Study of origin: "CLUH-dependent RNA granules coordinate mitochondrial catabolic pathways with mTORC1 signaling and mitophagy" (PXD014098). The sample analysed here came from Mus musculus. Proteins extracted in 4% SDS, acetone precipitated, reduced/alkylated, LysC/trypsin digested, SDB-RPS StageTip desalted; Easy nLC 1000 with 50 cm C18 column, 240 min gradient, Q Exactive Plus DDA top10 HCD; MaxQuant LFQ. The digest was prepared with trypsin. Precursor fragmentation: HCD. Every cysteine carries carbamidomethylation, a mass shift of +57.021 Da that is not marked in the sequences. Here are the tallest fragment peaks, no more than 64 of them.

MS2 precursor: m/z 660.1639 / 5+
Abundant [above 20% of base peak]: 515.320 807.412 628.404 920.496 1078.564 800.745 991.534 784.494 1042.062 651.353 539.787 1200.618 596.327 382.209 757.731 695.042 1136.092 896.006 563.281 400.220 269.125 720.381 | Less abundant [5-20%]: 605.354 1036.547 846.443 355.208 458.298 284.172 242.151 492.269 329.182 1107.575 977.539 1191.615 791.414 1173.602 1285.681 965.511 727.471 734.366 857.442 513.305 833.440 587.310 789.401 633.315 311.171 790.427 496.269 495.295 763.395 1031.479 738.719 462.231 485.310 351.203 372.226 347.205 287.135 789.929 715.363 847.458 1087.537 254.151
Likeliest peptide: ILLANRNEVFHRDIVYEMGELGVLGPTIK, probability 90%
Modified residues: none | Monoisotopic mass: 3295.7751 Da | Mass error: +2.4 ppm | Explained intensity: 39% | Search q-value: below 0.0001 | Protein match: Glutaryl-CoA dehydrogenase, mitochondrial (Gcdh, Q60759) | Organism: Mus musculus | Precursor neutral mass: 3295.783 Da
Explained peaks:
- 458.298: y4
- 515.320: y5
- 628.404: y6
- 695.042: b17³⁺
- 727.471: y7
- 738.719: b18³⁺
- 757.731: b19³⁺
- 784.494: y8
- 789.929: b13²⁺
- 790.427: b13²⁺+i
- 800.745: b20³⁺
- 857.442: b22³⁺
- 896.006: b15²⁺
- 977.539: b16²⁺
- 1042.062: b17²⁺
- 1107.575: b18²⁺
- 1136.092: b19²⁺
- 1191.615: b20-H2O²⁺
- 1200.618: b20²⁺